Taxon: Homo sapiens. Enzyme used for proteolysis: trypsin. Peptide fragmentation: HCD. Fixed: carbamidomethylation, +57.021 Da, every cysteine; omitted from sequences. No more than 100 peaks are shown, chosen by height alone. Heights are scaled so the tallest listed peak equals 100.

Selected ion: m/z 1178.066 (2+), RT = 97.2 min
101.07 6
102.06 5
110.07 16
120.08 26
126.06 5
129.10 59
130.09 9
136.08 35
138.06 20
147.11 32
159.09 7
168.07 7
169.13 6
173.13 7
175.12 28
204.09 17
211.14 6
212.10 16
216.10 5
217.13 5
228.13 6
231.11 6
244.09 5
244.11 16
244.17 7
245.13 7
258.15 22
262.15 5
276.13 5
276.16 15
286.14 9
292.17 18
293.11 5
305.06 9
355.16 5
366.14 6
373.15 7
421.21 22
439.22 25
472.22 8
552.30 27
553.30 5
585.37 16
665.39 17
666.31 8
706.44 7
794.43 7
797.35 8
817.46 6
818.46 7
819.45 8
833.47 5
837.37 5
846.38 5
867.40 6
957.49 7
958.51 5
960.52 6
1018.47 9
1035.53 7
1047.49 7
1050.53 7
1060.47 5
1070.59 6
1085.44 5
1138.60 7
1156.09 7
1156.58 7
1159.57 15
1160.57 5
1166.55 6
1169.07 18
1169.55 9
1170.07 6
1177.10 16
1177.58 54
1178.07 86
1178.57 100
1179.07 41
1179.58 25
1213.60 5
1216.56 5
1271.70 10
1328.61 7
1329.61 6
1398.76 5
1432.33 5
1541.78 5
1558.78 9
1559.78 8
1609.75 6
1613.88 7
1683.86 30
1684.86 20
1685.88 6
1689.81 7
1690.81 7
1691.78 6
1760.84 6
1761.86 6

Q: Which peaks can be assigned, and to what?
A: 147.11 y1, 276.16 y2, 439.22 y3, 552.30 y4, 665.39 y5, 794.43 y6, 957.49 y7, 1070.59 y8, 1398.76 y11, 1558.78 y12, 1689.81 y13, 292.17 b2, 421.21 b3, 666.31 b6, 797.35 b7, 1085.44 b9, 129.10 y1-H2O, 130.09 y1-NH3, 258.15 y2-H2O, 837.37 b14-NH3++, 1169.55 p-NH3++, 1178.07 p++, 101.07 imm. Q, 102.06 imm. E, 136.08 imm. Y, 1178.57 p++ isotope, 1179.07 p++ 2nd isotope, 1179.58 p++ 3rd isotope, 1559.78 y12 isotope, 1690.81 y13 isotope

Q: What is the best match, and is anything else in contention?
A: YKESSAMCQSLLYELLYEK (very high)
Likely co-fragmented peptide: GWEVVESDLYAM(ox)NFNPIISR [z=2] - 175.12 y1, 244.11 b2, 262.15 y2, 373.15 b3, 472.22 b4, 585.37 y5, 960.52 y8